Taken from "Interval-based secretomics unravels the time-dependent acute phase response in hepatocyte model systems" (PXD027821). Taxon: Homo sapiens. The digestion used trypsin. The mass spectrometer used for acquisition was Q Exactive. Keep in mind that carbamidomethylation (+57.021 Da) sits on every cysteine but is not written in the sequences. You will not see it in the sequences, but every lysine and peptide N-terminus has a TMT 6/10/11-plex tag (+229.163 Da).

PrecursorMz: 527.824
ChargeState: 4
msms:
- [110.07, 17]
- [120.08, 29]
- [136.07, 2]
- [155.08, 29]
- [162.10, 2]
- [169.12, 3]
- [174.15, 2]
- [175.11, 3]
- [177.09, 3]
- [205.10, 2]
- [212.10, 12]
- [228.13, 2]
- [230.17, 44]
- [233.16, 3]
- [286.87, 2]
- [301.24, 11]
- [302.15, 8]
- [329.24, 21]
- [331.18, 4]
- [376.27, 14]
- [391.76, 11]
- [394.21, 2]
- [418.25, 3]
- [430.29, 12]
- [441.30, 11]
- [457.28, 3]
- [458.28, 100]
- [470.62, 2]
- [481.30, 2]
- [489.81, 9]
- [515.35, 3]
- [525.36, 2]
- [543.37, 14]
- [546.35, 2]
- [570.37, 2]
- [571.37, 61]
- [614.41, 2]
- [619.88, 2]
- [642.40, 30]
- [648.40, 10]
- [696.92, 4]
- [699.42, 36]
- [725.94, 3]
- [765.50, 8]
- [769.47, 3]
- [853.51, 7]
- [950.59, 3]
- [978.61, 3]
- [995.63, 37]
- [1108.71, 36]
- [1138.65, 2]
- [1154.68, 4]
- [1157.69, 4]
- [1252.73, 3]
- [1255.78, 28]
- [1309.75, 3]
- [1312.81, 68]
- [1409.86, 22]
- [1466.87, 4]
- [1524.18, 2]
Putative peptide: VEIAGPGFINVHLRK, very high
PTMs: only the fixed ones
Calculated mass: 2107.2672 Da
Bonds covered: 12 of 14
Taxon: Homo sapiens
Ion assignments: b2 at 458.28, y9 at 1312.81, b3 at 571.37, cleaved tag at 230.17, y6 at 995.63, y7 at 1108.71, b5 at 699.42, b4 at 642.40, internal GP at 155.08, imm. F at 120.08, y8 at 1255.78, y10 at 1409.86, b1 at 329.24, imm. H at 110.07, y1 at 376.27, a3 at 543.37, a2 at 430.29, internal GPG at 212.10, y4++ at 391.76, a1 at 301.24, y5++ at 441.30, y9-NH3++ at 648.40, y6-NH3++ at 489.81, internal PGF at 302.15, y4-NH3 at 765.50, b7 at 853.51, y11 at 1466.87, y10-NH3++ at 696.92, y12++ at 769.47, y6-NH3 at 978.61, y2-NH3 at 515.35, b11-NH3 at 1309.75, a4 at 614.41, internal IN at 228.13, y8-NH3++ at 619.88, y7-NH3++ at 546.35, internal GF at 205.10, y10+++ at 470.62